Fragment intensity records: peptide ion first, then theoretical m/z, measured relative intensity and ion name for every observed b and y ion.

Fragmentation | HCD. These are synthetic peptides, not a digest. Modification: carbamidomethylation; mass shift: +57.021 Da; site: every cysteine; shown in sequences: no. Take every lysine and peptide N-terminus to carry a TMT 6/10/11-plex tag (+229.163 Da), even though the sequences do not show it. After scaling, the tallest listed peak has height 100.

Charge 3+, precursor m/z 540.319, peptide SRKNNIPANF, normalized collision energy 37
166.086	44	y1
280.129	22	y2
415.784	2	b3^2+
448.219	23	y4
472.806	7	b4^2+
473.303	6	b2
529.827	90	b5^2+
586.369	70	b6^2+
634.896	51	b7^2+
670.414	81	b8^2+
727.436	100	b9^2+
1171.731	3	b6

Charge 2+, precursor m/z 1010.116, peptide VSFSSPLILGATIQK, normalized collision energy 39
329.239	97	b1
376.276	93	y1
416.271	74	b2
504.334	24	y2
563.339	53	b3
617.418	12	y3
650.371	86	b4
718.466	13	y4
737.403	100	b5
802.485	6	y13^2+
846.525	25	y6
947.540	79	b7
959.609	17	y7
1060.624	62	b8
1072.693	9	y8
1173.708	31	b9
1230.729	20	b10
1282.830	13	y10
1301.767	14	b11
1369.862	6	y11

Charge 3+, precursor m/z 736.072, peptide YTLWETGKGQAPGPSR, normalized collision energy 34
175.119	86	y1
359.204	14	y3
393.234	86	b1
416.225	7	y4
494.281	64	b2
513.278	100	y5
563.830	7	y9^2+
584.315	29	y6
592.341	29	y10^2+
607.365	79	b3
642.865	71	y11^2+
707.386	36	y12^2+
712.374	14	y7
719.411	21	b8^2+
747.922	14	b9^2+
769.395	36	y8
793.445	29	b4
800.426	29	y13^2+
811.951	50	b10^2+
847.469	57	b11^2+
856.968	14	y14^2+
907.492	29	y15^2+
922.487	29	b5
924.506	21	b13^2+
1016.549	36	b15^2+
1284.722	7	y11

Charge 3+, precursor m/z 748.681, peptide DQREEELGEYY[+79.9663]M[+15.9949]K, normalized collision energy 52
315.182	16	b3^2+
345.197	100	b1
376.276	38	y1
379.703	10	b4^2+
444.225	21	b5^2+
473.256	24	b2
508.746	29	b6^2+
565.288	6	b7^2+
593.799	12	b8^2+
629.357	3	b3
658.320	11	b9^2+
758.399	3	b4
861.367	2	b11^2+
887.442	5	b5
1016.485	5	b6
1186.590	3	b8
1315.633	4	b9

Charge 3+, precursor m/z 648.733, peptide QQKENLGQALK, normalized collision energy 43
358.229	35	b1
376.276	100	y1
422.276	9	b3^2+
486.287	17	b2
486.798	23	b4^2+
489.360	32	y2
543.819	50	b5^2+
560.397	28	y3
600.361	10	b6^2+
628.872	21	b7^2+
688.456	11	y4
692.901	24	b8^2+
728.420	7	b9^2+
745.477	27	y5
784.962	3	b10^2+
843.545	3	b3
858.561	8	y6
972.588	10	b4
1101.646	5	y8

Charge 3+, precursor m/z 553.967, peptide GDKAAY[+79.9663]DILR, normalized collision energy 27
175.119	53	y1
288.203	11	y2
380.242	16	b3^2+
401.287	48	y3
402.219	27	b2
415.760	9	b4^2+
451.279	7	b5^2+
629.842	27	y8^2+
630.307	100	b7^2+
686.849	36	b8^2+
687.355	45	y9^2+
743.391	36	b9^2+